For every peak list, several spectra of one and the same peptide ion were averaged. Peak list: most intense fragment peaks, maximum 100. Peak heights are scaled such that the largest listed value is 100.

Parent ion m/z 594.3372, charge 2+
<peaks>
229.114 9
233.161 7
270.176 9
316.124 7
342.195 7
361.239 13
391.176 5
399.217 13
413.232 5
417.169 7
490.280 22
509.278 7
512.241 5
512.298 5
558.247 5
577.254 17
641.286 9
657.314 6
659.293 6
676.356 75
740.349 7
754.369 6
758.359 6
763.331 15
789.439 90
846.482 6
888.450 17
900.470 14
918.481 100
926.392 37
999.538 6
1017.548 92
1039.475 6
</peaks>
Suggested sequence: AVVELWETLK, probability 99%
Modifications: none
Formula: C56H90N12O16
Annotated peaks: 361.239 [y3], 490.280 [y4], 676.356 [y5], 789.439 [y6], 918.481 [y7], 1017.548 [y8], 509.278 [y8(2+)], 270.176 [b3], 399.217 [b4], 512.298 [b5], 900.470 [y7-H2O], 999.538 [y8-H2O], 229.114 [int. VE], 316.124 [int. WE], 342.195 [int. VEL], 417.169 [int. WET], 558.247 [int. ELWE]

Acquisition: The sample analysed here came from Zea mays. The experiment used CID for fragmentation.